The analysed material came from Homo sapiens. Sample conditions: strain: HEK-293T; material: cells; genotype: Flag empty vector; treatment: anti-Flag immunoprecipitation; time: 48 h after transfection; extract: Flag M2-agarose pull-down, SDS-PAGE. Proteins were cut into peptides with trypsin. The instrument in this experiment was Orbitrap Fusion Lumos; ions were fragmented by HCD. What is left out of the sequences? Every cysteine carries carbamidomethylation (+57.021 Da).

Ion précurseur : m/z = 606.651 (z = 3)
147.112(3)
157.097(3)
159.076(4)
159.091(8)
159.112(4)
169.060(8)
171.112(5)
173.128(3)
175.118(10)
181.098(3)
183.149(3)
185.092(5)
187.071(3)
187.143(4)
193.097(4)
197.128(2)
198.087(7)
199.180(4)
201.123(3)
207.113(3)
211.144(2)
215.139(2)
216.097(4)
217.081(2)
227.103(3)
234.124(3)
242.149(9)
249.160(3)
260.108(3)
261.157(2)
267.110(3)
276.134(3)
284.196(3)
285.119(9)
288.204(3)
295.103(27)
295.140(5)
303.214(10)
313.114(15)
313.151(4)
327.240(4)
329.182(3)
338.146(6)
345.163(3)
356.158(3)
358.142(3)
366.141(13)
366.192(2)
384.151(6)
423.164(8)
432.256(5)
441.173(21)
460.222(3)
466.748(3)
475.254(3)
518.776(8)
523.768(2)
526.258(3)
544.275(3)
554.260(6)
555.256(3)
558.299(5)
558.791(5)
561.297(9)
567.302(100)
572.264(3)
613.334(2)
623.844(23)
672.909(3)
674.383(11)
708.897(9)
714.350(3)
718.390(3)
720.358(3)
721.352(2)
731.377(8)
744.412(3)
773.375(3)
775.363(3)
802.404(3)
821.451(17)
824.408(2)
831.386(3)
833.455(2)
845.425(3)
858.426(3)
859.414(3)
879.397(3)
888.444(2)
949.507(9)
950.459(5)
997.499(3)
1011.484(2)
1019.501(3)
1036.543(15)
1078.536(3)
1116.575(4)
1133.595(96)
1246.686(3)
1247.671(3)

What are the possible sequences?
EGGSAGLIPSQFLEEKR 99%

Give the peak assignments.
PS-CO internal at 157.097; a(2) at 159.076; b(2)-H2O at 169.060; GL internal at 171.112; y(1) at 175.118; IP-CO internal at 183.149; PS internal at 185.092; b(2) at 187.071; IP internal at 211.144; a(3) at 216.097; AGL internal at 242.149; FL internal at 261.157; QF internal at 276.134; GLI internal at 284.196; PSQ-H2O internal at 295.140; y(2) at 303.214; b(4)-H2O at 313.114; PSQ internal at 313.151; y(5)-NH3 2+ at 329.182; b(5)-H2O at 384.151; y(3) at 432.256; b(6)-H2O at 441.173; PSQF internal at 460.222; y(7)-NH3 2+ at 466.748; y(7) 2+ at 475.254; y(8) 2+ at 518.776; y(4)-NH3 at 544.275; b(7)-H2O at 554.260; y(9)-H2O 2+ at 558.299; y(9)-NH3 2+ at 558.791; y(4) at 561.297; y(9) 2+ at 567.302; b(7) at 572.264; y(10) 2+ at 623.844; y(5) at 674.383; y(12) 2+ at 708.897; y(13) 2+ at 744.412; y(6) at 821.451; y(7) at 949.507; b(11) at 997.499; y(8)-NH3 at 1019.501; y(8) at 1036.543; y(9)-NH3 at 1116.575; y(9) at 1133.595; y(10) at 1246.686

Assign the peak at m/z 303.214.
m/z 303.214 is identified as y(2), representing the last 2 residues (KR), charge 1+.

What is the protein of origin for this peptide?
Protein PALS2 (PALS2, Q9NZW5), residues 267 to 283.

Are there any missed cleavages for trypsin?
Missed sites: 1, after K16.